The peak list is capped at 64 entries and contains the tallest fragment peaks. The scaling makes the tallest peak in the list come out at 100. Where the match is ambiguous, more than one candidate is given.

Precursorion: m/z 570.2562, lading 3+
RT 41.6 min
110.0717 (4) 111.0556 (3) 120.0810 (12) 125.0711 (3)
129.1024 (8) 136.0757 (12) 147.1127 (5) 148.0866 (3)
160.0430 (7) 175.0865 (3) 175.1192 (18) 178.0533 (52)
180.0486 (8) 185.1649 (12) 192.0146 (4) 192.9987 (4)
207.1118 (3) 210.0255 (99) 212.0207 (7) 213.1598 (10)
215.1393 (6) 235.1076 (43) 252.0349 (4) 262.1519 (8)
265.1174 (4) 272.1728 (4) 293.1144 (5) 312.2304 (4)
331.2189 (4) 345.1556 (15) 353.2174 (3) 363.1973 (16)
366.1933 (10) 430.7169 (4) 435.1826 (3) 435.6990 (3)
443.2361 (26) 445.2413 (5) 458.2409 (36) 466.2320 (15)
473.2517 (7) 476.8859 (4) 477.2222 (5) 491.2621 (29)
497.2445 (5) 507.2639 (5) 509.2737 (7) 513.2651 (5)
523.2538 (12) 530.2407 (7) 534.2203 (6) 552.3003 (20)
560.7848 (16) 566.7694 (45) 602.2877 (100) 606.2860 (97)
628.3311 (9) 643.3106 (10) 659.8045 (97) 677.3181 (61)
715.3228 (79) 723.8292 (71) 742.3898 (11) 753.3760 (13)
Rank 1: DFQDASNAEAEAERR, 0.99
Calculated mass: 1707.7449 Da | Precursor mass error: +1.1 ppm | Share of listed intensity explained: 45% | Protein match: Arf-GAP domain-containing protein (CHLRE_17g715350v5, A0A2K3CPX5) | Protein positions: 339-353 | Organism: Chlamydomonas reinhardtii | Measured neutral mass: 1707.747 Da
Fragment assignments: 120.0810 (Imm-F); 175.1192 (y1); 235.1076 (a2); 331.2189 (y2); 366.1933 (y6²⁺); 430.7169 (y7²⁺); 443.2361 (y3-NH3); 466.2320 (y8²⁺); 523.2538 (y9²⁺); 566.7694 (y10²⁺); 602.2877 (y11²⁺); 643.3106 (y5-NH3); 659.8045 (y12²⁺); 715.3228 (y13-NH3²⁺); 723.8292 (y13²⁺)

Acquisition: The sample under study is from Chlamydomonas reinhardtii. Experimental condition: material: isolated lipid droplets; treatment: nitrogen starvation; genotype: wild type. The protein sample was treated with trypsin for digestion. The experiment used Q Exactive HF as its mass spectrometer.